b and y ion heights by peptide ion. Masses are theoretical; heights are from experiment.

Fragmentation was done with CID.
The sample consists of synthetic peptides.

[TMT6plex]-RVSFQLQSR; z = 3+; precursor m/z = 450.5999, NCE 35
131.579 = 2 <y2(2+)>
175.119 = 20 <y1>
243.174 = 5 <b2(2+)>
262.151 = 19 <y2>
286.690 = 14 <b3(2+)>
386.271 = 5 <b1>
390.210 = 61 <y3>
485.340 = 5 <b2>
503.294 = 100 <y4>
544.824 = 94 <b7(2+)>
572.372 = 3 <b3>
588.340 = 56 <b8(2+)>
631.352 = 39 <y5>
719.440 = 6 <b4>
778.421 = 9 <y6>
847.499 = 9 <b5>
865.453 = 6 <y7>
960.583 = 5 <b6>
964.521 = 3 <y8>

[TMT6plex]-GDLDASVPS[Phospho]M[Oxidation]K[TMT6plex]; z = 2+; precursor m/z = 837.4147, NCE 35
376.276 = 2 <y1>
630.330 = 3 <b4>
690.310 = 2 <y3>
701.367 = 4 <b5>
787.362 = 10 <y4>
788.399 = 100 <b6>
887.467 = 5 <b7>
973.463 = 1 <y6>
1044.500 = 1 <y7>

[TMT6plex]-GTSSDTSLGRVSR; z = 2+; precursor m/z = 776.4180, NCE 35
262.151 = 1 <y2>
287.192 = 1 <b1>
344.217 = 1 <y6(2+)>
361.219 = 2 <y3>
388.239 = 2 <b2>
438.257 = 3 <y8(2+)>
475.271 = 3 <b3>
562.303 = 3 <b4>
574.342 = 3 <y5>
582.802 = 1 <y11(2+)>
596.312 = 6 <b10(2+)>
633.326 = 4 <y12(2+)>
645.846 = 4 <b11(2+)>
677.330 = 100 <b5>
687.426 = 2 <y6>
689.362 = 24 <b12(2+)>
778.378 = 1 <b6>
865.410 = 4 <b7>
875.506 = 57 <y8>
978.494 = 4 <b8>
990.533 = 2 <y9>
1035.516 = 2 <b9>
1191.617 = 2 <b10>
1290.685 = 1 <b11>
1377.717 = 6 <b12>

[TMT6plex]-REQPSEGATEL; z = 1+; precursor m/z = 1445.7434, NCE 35
515.314 = 9 <b2>
643.372 = 15 <b3>
803.378 = 5 <y8>
827.457 = 10 <b5>
956.500 = 100 <b6>
1013.521 = 7 <b7>
1084.558 = 5 <b8>
1185.606 = 9 <b9>
1314.649 = 90 <b10>

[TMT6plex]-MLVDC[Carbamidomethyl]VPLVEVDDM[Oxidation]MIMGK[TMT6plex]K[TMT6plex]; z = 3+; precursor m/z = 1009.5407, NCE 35
361.211 = 18 <b1>
376.276 = 9 <y1>
474.295 = 18 <b2>
573.363 = 18 <b3>
656.881 = 27 <y7(2+)>
688.390 = 55 <b4>
714.395 = 27 <y8(2+)>
790.555 = 27 <y3>
821.443 = 18 <y10(2+)>
848.421 = 27 <b5>
885.964 = 55 <y11(2+)>
935.498 = 27 <y12(2+)>
947.489 = 100 <b6>
992.040 = 55 <y13(2+)>
1040.567 = 36 <y14(2+)>
1157.626 = 9 <b8>
1170.116 = 64 <y16(2+)>
1227.630 = 36 <y17(2+)>
1256.694 = 18 <b9>
1326.173 = 9 <b19(2+)>
1333.706 = 18 <y19(2+)>
1385.737 = 9 <b10>
1599.832 = 9 <b12>
1714.859 = 9 <b13>

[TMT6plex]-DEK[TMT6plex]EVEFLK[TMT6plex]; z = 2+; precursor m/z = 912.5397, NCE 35
345.197 = 4 <b1>
376.276 = 15 <y1>
474.240 = 4 <b2>
489.360 = 7 <y2>
594.829 = 4 <b6(2+)>
636.428 = 20 <y3>
668.363 = 7 <b7(2+)>
675.924 = 15 <y7(2+)>
724.906 = 6 <b8(2+)>
740.445 = 100 <y8(2+)>
765.471 = 9 <y4>
831.498 = 6 <b3>
864.539 = 12 <y5>
960.540 = 13 <b4>
993.582 = 5 <y6>
1059.609 = 7 <b5>
1188.651 = 20 <b6>
1335.720 = 11 <b7>
1350.840 = 5 <y7>
1448.804 = 16 <b8>
1479.882 = 6 <y8>

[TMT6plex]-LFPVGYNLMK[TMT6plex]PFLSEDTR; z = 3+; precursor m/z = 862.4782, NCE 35
276.167 = 23 <y2>
343.254 = 10 <b1>
391.194 = 1 <y3>
490.323 = 15 <b2>
607.268 = 2 <y5>
661.369 = 3 <y9(2+)>
686.444 = 4 <b4>
720.352 = 2 <y6>
726.890 = 3 <y10(2+)>
743.465 = 4 <b5>
783.432 = 3 <y11(2+)>
811.481 = 27 <b10(2+)>
840.453 = 6 <y12(2+)>
906.529 = 3 <b6>
921.985 = 2 <y13(2+)>
933.541 = 5 <b12(2+)>
950.495 = 3 <y14(2+)>
964.473 = 24 <y8>
990.083 = 8 <b13(2+)>
1000.030 = 2 <y15(2+)>
1020.572 = 4 <b7>
1033.599 = 3 <b14(2+)>
1048.556 = 21 <y16(2+)>
1098.121 = 5 <b15(2+)>
1122.090 = 11 <y17(2+)>
1133.656 = 5 <b8>
1155.634 = 100 <b16(2+)>
1206.158 = 6 <b17(2+)>
1264.696 = 3 <b9>
1321.731 = 3 <y9>
1452.772 = 2 <y10>
1621.954 = 2 <b10>

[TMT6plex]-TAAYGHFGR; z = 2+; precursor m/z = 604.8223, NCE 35
175.119 = 8 <y1>
232.140 = 5 <y2>
258.638 = 1 <y4(2+)>
287.148 = 12 <y5(2+)>
331.218 = 36 <b1>
379.209 = 12 <y3>
402.255 = 48 <b2>
404.198 = 3 <y7(2+)>
415.722 = 100 <b6(2+)>
439.717 = 4 <y8(2+)>
473.292 = 41 <b3>
489.256 = 37 <b7(2+)>
516.268 = 10 <y4>
517.766 = 40 <b8(2+)>
573.289 = 77 <y5>
636.355 = 32 <b4>
693.377 = 71 <b5>
736.353 = 42 <y6>
807.390 = 43 <y7>
830.436 = 49 <b6>
878.427 = 55 <y8>
977.504 = 9 <b7>
1034.526 = 36 <b8>

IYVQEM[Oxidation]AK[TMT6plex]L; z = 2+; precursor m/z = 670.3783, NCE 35
277.155 = 9 <b2>
376.223 = 5 <b3>
418.741 = 2 <y5(2+)>
482.770 = 12 <y6(2+)>
489.360 = 19 <y2>
504.282 = 5 <b4>
532.305 = 42 <y7(2+)>
560.397 = 15 <y3>
604.831 = 100 <b8(2+)>
613.836 = 17 <y8(2+)>
633.324 = 7 <b5>
707.432 = 16 <y4>
780.360 = 5 <b6>
836.475 = 21 <y5>
851.397 = 8 <b7>
964.534 = 15 <y6>
1063.602 = 6 <y7>

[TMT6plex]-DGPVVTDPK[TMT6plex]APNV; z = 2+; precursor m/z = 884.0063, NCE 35
345.197 = 8 <b1>
400.219 = 1 <y4>
402.219 = 2 <b2>
499.271 = 3 <b3>
598.340 = 7 <b4>
684.400 = 13 <b9(2+)>
697.408 = 14 <b5>
711.911 = 2 <y12(2+)>
719.919 = 23 <b10(2+)>
757.477 = 1 <y5>
768.445 = 3 <b11(2+)>
798.456 = 5 <b6>
825.467 = 15 <b12(2+)>
854.530 = 96 <y6>
913.483 = 100 <b7>
969.557 = 4 <y7>
1070.604 = 7 <y8>
1169.673 = 3 <y9>
1365.794 = 2 <y11>
1367.793 = 1 <b9>
1422.815 = 5 <y12>
1438.831 = 1 <b10>